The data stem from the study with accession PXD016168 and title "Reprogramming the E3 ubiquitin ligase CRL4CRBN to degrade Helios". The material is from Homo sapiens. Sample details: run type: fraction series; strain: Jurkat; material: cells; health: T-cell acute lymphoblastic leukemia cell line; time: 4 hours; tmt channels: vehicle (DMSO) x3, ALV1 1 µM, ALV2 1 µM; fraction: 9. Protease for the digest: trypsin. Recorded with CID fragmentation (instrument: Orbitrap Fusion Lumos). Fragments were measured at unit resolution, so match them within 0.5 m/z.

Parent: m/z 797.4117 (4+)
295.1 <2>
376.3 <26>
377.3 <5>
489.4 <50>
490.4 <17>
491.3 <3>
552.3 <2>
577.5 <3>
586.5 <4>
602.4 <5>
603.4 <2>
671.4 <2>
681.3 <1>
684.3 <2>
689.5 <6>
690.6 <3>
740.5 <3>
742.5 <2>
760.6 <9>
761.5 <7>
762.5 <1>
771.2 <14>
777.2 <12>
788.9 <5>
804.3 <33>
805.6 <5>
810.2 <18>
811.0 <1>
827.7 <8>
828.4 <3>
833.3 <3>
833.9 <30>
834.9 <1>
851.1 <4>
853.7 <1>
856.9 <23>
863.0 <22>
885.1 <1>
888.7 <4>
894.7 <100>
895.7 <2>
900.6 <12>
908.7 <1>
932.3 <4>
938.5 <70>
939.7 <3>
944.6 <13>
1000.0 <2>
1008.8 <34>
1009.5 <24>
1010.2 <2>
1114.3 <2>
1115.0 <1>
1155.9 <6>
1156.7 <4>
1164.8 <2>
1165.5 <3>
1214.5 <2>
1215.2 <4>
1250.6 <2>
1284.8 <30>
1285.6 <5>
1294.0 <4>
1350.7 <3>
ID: (+229.16)-AAYDREESTNLEDYEPNTVASLLK(+229.16)
Match probability: 0.90
PTMs: a TMT 6/10/11-plex tag on the N-terminus and a TMT 6/10/11-plex tag on K24
Formula: C133[13C]8H222N32[15N]2O49
Calculated mass: 3185.6134 Da
Precursor mass error: +1.3 ppm
Explained intensity: 28%
Cleavages seen: 9 of 23
Annotated peaks:
295.1 <2> = ?
376.3 <26> = y1
377.3 <5> = y1 M+1
489.4 <50> = y2
490.4 <17> = y2 M+1
491.3 <3> = ?
552.3 <2> = ?
577.5 <3> = ?
586.5 <4> = y9++
602.4 <5> = y3
603.4 <2> = ?
671.4 <2> = ?
681.3 <1> = ?
684.3 <2> = ?
689.5 <6> = y4
690.6 <3> = y4 M+1
740.5 <3> = b11++
742.5 <2> = y5-H2O
760.6 <9> = y5
761.5 <7> = ?
762.5 <1> = ?
771.2 <14> = ?
777.2 <12> = ?
788.9 <5> = ?
804.3 <33> = ?
805.6 <5> = ?
810.2 <18> = ?
811.0 <1> = ?
827.7 <8> = ?
828.4 <3> = ?
833.3 <3> = ?
833.9 <30> = ?
834.9 <1> = ?
851.1 <4> = ?
853.7 <1> = ?
856.9 <23> = ?
863.0 <22> = ?
885.1 <1> = ?
888.7 <4> = ?
894.7 <100> = ?
895.7 <2> = ?
900.6 <12> = ?
908.7 <1> = ?
932.3 <4> = ?
938.5 <70> = ?
939.7 <3> = ?
944.6 <13> = ?
1000.0 <2> = ?
1008.8 <34> = b15++
1009.5 <24> = y16-H2O++
1010.2 <2> = ?
1114.3 <2> = b17++
1115.0 <1> = ?
1155.9 <6> = ?
1156.7 <4> = ?
1164.8 <2> = b18++
1165.5 <3> = ?
1214.5 <2> = ?
1215.2 <4> = ?
1250.6 <2> = ?
1284.8 <30> = ?
1285.6 <5> = ?
1294.0 <4> = ?
1350.7 <3> = ?